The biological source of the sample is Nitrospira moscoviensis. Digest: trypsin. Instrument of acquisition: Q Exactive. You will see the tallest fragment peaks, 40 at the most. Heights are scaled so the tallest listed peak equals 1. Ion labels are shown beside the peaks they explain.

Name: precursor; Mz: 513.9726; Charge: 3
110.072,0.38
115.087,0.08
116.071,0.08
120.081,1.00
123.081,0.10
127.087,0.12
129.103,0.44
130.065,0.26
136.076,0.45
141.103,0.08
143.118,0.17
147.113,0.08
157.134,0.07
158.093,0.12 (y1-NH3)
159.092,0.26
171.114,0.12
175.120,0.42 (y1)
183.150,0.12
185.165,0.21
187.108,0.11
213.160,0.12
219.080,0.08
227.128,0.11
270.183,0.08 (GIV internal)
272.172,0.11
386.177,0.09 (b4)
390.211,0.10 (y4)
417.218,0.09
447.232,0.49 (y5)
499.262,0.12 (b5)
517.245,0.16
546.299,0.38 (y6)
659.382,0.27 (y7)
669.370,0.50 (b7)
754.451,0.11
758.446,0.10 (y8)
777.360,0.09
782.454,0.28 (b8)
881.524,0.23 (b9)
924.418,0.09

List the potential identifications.
- RGGDLIGIVLVGSGAR, probability 0.99

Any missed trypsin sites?
1, located after R1.

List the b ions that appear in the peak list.
b4, b5, b7, b8 and b9.